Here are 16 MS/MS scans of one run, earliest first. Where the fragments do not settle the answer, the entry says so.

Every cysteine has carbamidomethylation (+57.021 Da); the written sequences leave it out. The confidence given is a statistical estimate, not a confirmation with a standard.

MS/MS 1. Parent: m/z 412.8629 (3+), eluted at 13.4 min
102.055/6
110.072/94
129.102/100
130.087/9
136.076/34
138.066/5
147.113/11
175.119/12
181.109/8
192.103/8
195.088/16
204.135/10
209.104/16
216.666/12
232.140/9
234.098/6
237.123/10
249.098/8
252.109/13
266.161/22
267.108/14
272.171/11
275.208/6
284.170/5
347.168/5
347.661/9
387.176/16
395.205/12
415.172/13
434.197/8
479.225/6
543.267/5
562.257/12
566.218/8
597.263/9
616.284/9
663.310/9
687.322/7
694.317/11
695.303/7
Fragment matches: 147.113 (y1 +K); 284.170 (y2 +H); 395.205 (y3 +E[-18.0106]); 597.263 (y5 +SD); 694.317 (y6 +P); 347.661 (y6++); 195.088 (b2 +HG); 252.109 (b3 +G); 415.172 (b4 +Y); 543.267 (b5 +K); 129.102 (y1-H2O); 130.087 (y1-NH3); 266.161 (y2-H2O); 234.098 (b3-H2O); 387.176 (a4); 249.098 (internal-E[-18.0106]H); 110.072 (imm H); 136.076 (imm Y)
Interpretation: HGGYKPSDE[-18.0106]HK (confidence 50%) or HGGYKPSD[-18.0106]EHK (confidence 25%) or HGGYKPS[-18.0106]DEHK (confidence 15%)
Protein match: Creatine kinase B-type (CKB, P12277) | Precursor neutral mass: 1235.567 Da

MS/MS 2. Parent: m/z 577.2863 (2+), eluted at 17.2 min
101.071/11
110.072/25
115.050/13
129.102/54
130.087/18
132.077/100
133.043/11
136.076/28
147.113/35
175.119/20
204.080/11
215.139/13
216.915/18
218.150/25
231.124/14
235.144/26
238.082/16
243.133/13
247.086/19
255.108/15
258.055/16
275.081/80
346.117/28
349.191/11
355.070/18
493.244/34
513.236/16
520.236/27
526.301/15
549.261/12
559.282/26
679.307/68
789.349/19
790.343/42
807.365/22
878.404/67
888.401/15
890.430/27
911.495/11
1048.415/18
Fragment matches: 147.113 (y1 +K); 789.349 (y7); 888.401 (y8 +V); 513.236 (y9++ +H); 129.102 (y1-H2O); 130.087 (y1-NH3); 110.072 (imm H); 136.076 (imm Y)
Interpretation: KHVYGN[+0.9840]GYSK (confidence 70%)
Precursor neutral mass: 1152.558 Da

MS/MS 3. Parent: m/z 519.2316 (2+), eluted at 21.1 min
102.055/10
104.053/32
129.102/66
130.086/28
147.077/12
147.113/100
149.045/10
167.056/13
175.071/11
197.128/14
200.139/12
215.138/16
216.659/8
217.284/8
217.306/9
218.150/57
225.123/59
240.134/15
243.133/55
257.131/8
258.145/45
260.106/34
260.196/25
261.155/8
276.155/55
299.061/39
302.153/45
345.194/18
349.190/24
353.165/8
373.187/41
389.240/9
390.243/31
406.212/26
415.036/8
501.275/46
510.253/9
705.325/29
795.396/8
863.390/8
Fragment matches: 147.113 (y1 +K); 261.155 (y3 +GG); 705.325 (y7); 353.165 (y7++); 863.390 (y9 +GT); 175.071 (b2 +SS); 129.102 (y1-H2O); 130.086 (y1-NH3); 147.077 (a2); 104.053 (imm M)
Interpretation: SSGTPTMN[+0.9840]GGK (confidence 40%)
Precursor neutral mass: 1036.449 Da

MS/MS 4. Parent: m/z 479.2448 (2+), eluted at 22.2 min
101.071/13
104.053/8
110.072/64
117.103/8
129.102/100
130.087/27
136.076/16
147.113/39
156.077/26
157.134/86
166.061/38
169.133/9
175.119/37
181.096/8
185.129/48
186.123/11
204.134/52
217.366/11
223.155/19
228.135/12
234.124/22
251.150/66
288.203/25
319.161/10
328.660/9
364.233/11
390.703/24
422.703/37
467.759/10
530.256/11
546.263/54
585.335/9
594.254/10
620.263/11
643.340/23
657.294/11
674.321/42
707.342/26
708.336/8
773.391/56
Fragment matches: 147.113 (y1 +K); 204.134 (y2 +G); 319.161 (y3 +N[+0.9840]); 594.254 (y5 +M[+15.9949]Q); 707.342 (y6 +L); 422.703 (y7++ +H); 251.150 (b2 +IH); 364.233 (b3 +L); 129.102 (y1-H2O); 130.087 (y1-NH3); 186.123 (y2-H2O); 530.256 (y5-CH4SO); 643.340 (y6-CH4SO); 390.703 (y7-CH4SO++); 223.155 (a2); 101.071 (imm Q); 104.053 (imm M); 110.072 (imm H)
Interpretation: IHLM[+15.9949]QN[+0.9840]GK (confidence 99%)
PTMs: oxidation on M4 and deamidation on N6 | Mass error: +0.1 ppm | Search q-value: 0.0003 | Precursor neutral mass: 956.475 Da

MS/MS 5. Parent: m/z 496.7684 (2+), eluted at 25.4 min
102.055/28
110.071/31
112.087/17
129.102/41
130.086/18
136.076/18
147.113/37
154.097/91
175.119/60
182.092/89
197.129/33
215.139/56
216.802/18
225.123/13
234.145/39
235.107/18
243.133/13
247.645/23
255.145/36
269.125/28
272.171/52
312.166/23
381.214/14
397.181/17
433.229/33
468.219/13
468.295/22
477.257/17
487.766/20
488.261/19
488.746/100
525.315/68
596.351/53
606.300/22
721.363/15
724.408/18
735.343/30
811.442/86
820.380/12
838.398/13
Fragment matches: -
Interpretation: none found
Precursor neutral mass: 991.522 Da

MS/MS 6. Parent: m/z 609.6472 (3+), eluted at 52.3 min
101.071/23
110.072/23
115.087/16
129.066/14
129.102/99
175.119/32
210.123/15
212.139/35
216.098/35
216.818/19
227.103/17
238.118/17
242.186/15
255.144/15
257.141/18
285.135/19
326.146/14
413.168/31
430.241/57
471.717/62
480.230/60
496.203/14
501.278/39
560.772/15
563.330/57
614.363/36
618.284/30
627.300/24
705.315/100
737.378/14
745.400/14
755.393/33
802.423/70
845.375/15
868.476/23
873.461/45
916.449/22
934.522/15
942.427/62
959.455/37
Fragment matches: 175.119 (y1 +R); 959.455 (y8); 480.230 (y8++); 242.186 (b2 +LK); 755.393 (b7); 868.476 (b8 +L); 845.375 (y7-NH3); 942.427 (y8-NH3); 471.717 (y8-NH3++); 737.378 (b7-H2O); 413.168 (internal-PEAD); 627.300 (internal-PEADTL)
Interpretation: LKPEADTLPRSGEQ[+0.9840]ER (confidence 75%)
Precursor neutral mass: 1825.920 Da

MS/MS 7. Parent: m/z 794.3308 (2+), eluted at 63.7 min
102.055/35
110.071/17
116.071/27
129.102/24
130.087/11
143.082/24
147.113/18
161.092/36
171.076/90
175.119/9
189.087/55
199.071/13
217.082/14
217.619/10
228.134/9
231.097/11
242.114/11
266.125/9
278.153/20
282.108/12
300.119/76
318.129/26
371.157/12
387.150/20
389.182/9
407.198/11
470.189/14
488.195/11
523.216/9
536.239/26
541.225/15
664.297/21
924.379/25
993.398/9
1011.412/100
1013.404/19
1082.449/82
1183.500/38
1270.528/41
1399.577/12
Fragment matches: 147.113 (y1 +K); 278.153 (y2 +M); 407.198 (y3 +E); 536.239 (y4 +E); 664.297 (y5 +Q); 1011.412 (y8 +SEM); 1082.449 (y9 +A); 1183.500 (y10 +T); 1270.528 (y11 +S); 1399.577 (y12 +E); 189.087 (b2 +ST); 318.129 (b3 +E); 129.102 (y1-H2O); 130.087 (y1-NH3); 389.182 (y3-H2O); 993.398 (y8-H2O); 171.076 (b2-H2O); 300.119 (b3-H2O); 387.150 (b4-H2O); 488.195 (b5-H2O); 161.092 (a2); 199.071 (internal-ES-H2O); 217.082 (internal-ES); 231.097 (internal-TE); 102.055 (imm E)
Interpretation: STESTASEMQEEMK (confidence 99%)
PTMs: none | Mass error: +1.9 ppm | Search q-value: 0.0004 | Protein match: A-kinase anchor protein 12 (AKAP12, Q02952) | Precursor neutral mass: 1586.647 Da

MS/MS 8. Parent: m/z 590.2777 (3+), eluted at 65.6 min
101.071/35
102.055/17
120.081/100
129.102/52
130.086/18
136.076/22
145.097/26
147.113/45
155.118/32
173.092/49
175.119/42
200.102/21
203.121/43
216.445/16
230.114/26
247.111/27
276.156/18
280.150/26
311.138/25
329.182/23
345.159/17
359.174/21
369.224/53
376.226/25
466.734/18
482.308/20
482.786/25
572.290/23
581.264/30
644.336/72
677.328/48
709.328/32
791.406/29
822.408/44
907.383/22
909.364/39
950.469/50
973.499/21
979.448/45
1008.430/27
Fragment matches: 147.113 (y1 +K); 677.328 (y6); 907.383 (y8 +DD); 644.336 (b6); 791.406 (b7 +F); 129.102 (y1-H2O); 130.086 (y1-NH3); 102.055 (imm E); 120.081 (imm F)
Interpretation: RIASSEFADDPCSSVK (confidence 90%)
PTMs: only the fixed ones | Mass error: +0.9 ppm | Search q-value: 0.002 | Protein match: Catenin alpha-2 (CTNNA2, P26232) | Precursor neutral mass: 1767.811 Da

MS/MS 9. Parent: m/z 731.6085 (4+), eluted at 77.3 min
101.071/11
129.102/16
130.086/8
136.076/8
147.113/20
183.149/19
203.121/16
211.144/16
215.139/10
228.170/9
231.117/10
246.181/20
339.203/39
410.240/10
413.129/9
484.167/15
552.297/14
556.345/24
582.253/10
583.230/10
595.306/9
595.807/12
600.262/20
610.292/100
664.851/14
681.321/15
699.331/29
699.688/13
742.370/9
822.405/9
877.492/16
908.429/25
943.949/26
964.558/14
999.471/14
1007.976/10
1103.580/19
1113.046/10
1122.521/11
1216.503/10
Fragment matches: 147.113 (y1 +K); 556.345 (y5); 877.492 (y8 +PHS); 1103.580 (y10 +PE); 552.297 (y10++); 664.851 (y13++ +GPA); 822.405 (y16++ +GEE); 908.429 (y18++ +GD); 943.949 (y19++ +A); 1007.976 (y20++ +Q); 1113.046 (y22++ +PL); 742.370 (y22+++); 600.262 (b6); 699.331 (b7 +V); 129.102 (y1-H2O); 130.086 (y1-NH3); 999.471 (y20-NH3++); 413.129 (b4-NH3); 484.167 (b5-NH3); 582.253 (b6-H2O); 583.230 (b6-NH3); 681.321 (b7-H2O); 101.071 (a1); 183.149 (internal-PL-CO); 211.144 (internal-PL); 339.203 (internal-PLQ); 410.240 (internal-PLQA)
Interpretation: QEN[+0.9840]GAVVPLQAGDGEEGPAPEPHSPPSKK (confidence 85%)
PTMs: deamidation on N3 | Mass error: +1.8 ppm | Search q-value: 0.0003 | Protein match: Proline-rich transmembrane protein 2 (PRRT2, Q7Z6L0) | Precursor neutral mass: 2922.405 Da

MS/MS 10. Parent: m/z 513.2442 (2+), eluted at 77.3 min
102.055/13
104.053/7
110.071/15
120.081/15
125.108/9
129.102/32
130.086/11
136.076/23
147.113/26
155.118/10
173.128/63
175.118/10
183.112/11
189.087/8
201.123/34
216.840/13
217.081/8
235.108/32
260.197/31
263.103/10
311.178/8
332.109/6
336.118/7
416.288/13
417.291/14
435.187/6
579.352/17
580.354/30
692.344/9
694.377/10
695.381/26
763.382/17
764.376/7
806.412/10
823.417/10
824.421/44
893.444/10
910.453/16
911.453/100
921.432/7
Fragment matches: 175.118 (y1 +R); 692.344 (y6); 763.382 (y7 +A); 910.453 (y8 +F); 263.103 (b2 +DF); 235.108 (a2); 120.081 (imm F)
Interpretation: DFANANAFR (confidence 75%)
Precursor neutral mass: 1024.474 Da

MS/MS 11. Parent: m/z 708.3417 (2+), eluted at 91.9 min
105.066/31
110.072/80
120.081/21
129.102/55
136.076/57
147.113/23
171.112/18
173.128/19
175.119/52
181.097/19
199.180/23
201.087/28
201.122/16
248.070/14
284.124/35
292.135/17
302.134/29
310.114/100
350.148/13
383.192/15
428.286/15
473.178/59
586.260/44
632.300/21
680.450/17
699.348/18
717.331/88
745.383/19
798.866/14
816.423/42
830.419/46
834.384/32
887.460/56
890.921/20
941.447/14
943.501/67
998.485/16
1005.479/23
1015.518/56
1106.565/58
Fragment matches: 175.119 (y1 +R); 717.331 (y6); 830.419 (y7 +I); 943.501 (y8 +I); 1106.565 (y9 +Y); 310.114 (b3 +N[+0.9840]GH); 473.178 (b4 +Y); 586.260 (b5 +I); 699.348 (b6 +I); 110.072 (imm H); 136.076 (imm Y)
Interpretation: N[+0.9840]GHYIIPQMADR (confidence 85%)
PTMs: deamidation on N1 | Mass error: +1.8 ppm | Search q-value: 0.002 | Protein match: Isoform 3 of ARF GTPase-activating protein GIT1 (GIT1, Q9Y2X7-3) | Precursor neutral mass: 1414.669 Da

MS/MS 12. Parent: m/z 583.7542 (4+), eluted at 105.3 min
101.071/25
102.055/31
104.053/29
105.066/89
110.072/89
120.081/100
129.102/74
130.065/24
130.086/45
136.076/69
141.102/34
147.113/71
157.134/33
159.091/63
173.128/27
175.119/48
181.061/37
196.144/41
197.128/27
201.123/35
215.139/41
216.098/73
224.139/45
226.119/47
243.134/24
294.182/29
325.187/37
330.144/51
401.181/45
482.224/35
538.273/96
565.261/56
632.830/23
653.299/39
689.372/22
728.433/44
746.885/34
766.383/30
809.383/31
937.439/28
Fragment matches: 147.113 (y1 +K); 294.182 (y2 +F); 809.383 (y6); 937.439 (y7 +Q); 216.098 (b2 +SQ); 129.102 (y1-H2O); 130.086 (y1-NH3); 101.071 (imm Q); 102.055 (imm E); 104.053 (imm M); 110.072 (imm H); 120.081 (imm F); 159.091 (imm W)
Interpretation: SQLESHSDQN[+0.9840]MHQAEEWFK (confidence 80%) or SQLESHSDQ[+0.9840]NMHQAEEWFK (confidence 5%)
Protein match: Neurofilament medium polypeptide (NEFM, P07197) | Precursor neutral mass: 2330.988 Da

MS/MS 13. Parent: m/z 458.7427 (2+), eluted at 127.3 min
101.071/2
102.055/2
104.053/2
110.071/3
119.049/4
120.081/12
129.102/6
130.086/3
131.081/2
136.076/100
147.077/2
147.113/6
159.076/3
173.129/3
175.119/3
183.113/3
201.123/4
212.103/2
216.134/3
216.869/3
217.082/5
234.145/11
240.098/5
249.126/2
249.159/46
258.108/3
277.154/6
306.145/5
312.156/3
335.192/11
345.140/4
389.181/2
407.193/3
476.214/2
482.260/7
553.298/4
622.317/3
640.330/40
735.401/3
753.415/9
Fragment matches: 147.113 (y1 +K); 234.145 (y2 +S); 335.192 (y3 +T); 482.260 (y4 +F); 553.298 (y5 +A); 640.330 (y6 +S); 753.415 (y7 +L); 277.154 (b2 +YL); 129.102 (y1-H2O); 130.086 (y1-NH3); 216.134 (y2-H2O); 622.317 (y6-H2O); 312.156 (y6-NH3++); 735.401 (y7-H2O); 249.159 (a2); 131.081 (internal-SA-CO); 159.076 (internal-SA); 173.129 (internal-LS-CO); 183.113 (internal-LS-H2O); 201.123 (internal-LS); 249.126 (internal-FT); 306.145 (internal-SAF); 407.193 (internal-SAFT); 120.081 (imm F); 136.076 (imm Y)
Interpretation: YLSAFTSK (confidence 99%)
PTMs: none | Mass error: +0.7 ppm | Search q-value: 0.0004 | Protein match: Thy-1 membrane glycoprotein (THY1, P04216) | Precursor neutral mass: 915.471 Da

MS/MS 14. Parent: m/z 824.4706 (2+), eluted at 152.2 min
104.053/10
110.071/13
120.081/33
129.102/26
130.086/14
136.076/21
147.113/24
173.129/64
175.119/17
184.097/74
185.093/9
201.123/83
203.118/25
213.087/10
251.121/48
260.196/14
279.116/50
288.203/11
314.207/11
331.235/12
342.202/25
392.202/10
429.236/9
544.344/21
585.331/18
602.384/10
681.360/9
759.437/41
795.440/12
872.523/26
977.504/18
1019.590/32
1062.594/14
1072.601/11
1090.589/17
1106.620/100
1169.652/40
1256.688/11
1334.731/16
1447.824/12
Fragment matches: 147.113 (y1 +K); 260.196 (y2 +L); 544.344 (y5 +GQV); 759.437 (y7 +SQ); 872.523 (y8 +L); 1019.590 (y9 +F); 1106.620 (y10 +S); 1334.731 (y11 +K[+100.0160]); 1447.824 (y12 +L); 201.123 (b2 +TV); 314.207 (b3 +L); 129.102 (y1-H2O); 130.086 (y1-NH3); 173.129 (a2); 342.202 (internal-LK[+100.0160]); 429.236 (internal-LK[+100.0160]S); 120.081 (imm F)
Interpretation: TVLK[+100.0160]SFLSQGQVLK (confidence 90%)
PTMs: succinylation on K4 | Mass error: +1.4 ppm | Protein match: ATP synthase peripheral stalk subunit OSCP, mitochondrial (ATP5PO, P48047) | Precursor neutral mass: 1646.927 Da

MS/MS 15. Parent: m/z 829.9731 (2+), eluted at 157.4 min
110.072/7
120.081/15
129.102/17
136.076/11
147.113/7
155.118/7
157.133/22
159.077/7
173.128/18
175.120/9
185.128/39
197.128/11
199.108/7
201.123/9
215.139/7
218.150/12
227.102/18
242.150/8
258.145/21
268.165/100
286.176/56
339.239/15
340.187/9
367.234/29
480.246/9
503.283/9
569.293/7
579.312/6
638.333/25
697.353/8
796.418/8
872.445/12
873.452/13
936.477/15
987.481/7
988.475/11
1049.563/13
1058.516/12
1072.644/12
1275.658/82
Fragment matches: 503.283 (y5); 1072.644 (y10); 159.077 (b2 +SA); 258.145 (b3 +V); 569.293 (b6-H2O); 120.081 (imm F)
Interpretation: SAVLSEPVLFLKPSTA (confidence 70%)
Precursor neutral mass: 1657.932 Da

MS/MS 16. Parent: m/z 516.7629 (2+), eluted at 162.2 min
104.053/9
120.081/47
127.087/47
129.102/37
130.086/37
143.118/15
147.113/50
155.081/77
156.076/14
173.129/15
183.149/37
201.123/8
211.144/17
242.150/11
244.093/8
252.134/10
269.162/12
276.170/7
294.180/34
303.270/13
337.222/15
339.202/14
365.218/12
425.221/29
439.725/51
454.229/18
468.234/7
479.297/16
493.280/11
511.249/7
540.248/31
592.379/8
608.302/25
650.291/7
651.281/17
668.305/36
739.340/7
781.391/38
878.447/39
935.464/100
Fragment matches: 147.113 (y1 +K); 294.180 (y2 +F); 425.221 (y3 +M); 540.248 (y4 +D); 668.305 (y5 +Q); 781.391 (y6 +L); 878.447 (y7 +P); 439.725 (y7++); 935.464 (y8 +G); 468.234 (y8++); 155.081 (b2 +PG); 252.134 (b3 +P); 365.218 (b4 +L); 493.280 (b5 +Q); 608.302 (b6 +D); 739.340 (b7 +M); 129.102 (y1-H2O); 130.086 (y1-NH3); 276.170 (y2-H2O); 650.291 (y5-H2O); 651.281 (y5-NH3); 127.087 (a2); 337.222 (a4); 183.149 (internal-PL-CO); 211.144 (internal-PL); 242.150 (internal-LQ); 244.093 (internal-QD); 339.202 (internal-PLQ); 454.229 (internal-PLQD); 104.053 (imm M); 120.081 (imm F)
Interpretation: PGPLQDMFK (confidence 99%)
PTMs: none | Mass error: +0.2 ppm | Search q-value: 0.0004 | Protein match: Complexin-2 (CPLX2, Q6PUV4) | Precursor neutral mass: 1031.511 Da

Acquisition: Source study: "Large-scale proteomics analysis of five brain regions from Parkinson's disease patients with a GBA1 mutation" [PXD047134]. Material from Homo sapiens was analysed. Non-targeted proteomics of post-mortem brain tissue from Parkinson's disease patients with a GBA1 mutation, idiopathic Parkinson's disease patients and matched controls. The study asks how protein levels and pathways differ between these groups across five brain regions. The sample: material: brain tissue; clinical group: idiopathic Parkinson's disease. enzyme=trypsin. MS2 spectra: HCD, acquired on Q Exactive HF.